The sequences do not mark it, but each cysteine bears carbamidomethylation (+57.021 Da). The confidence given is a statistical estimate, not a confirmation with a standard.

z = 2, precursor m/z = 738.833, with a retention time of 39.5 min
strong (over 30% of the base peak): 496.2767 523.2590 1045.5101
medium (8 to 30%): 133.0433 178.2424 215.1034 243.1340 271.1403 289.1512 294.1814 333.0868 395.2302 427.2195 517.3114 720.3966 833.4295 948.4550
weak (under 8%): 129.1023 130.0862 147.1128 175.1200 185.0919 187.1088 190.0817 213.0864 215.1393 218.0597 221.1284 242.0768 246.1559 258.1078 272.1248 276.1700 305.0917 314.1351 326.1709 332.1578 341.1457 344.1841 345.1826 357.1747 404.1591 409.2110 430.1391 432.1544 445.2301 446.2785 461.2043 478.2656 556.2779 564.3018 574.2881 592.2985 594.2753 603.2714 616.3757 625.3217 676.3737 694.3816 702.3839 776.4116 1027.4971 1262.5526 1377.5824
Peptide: VDGCPN(deam)GCVASIAR
Confidence: 99%
Theoretical neutral mass: 1475.6497 Da
Intensity explained: 54%
Cleavages seen: 12 of 13
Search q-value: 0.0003
Observed mass: 1475.651 Da
Order not shown by the fragments: S11-I12
Fragment annotation:
mz,ion
133.04,imm(C(cam))
175.12,y1
185.09,int PN(deam)-CO
187.11,a2
213.09,int PN(deam)
215.10,b2
218.06,int GC
246.16,y2
272.12,b3
333.09,int DGC
404.16,a4
430.14,int DGCP
432.15,b4
446.28,y4
517.31,y5
523.26,y10^2+
594.28,y11-H2O^2+
603.27,y11^2+
616.38,y6
776.41,y7
833.43,y8
948.46,y9
1027.50,y10-H2O
1045.51,y10
1262.55,y12
1377.58,y13

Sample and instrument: The biological material was derived from Moorella thermoacetica ATCC 39073. Proteomics of the Moorella thermoacetica-CdS photosynthetic biohybrid system, aiming to clarify electron transport, CO2 fixation and energy production. The sample: strain: ATCC 39073. Proteins were proteolysed with trypsin. Instrument = Orbitrap Fusion Lumos; fragmentation = HCD.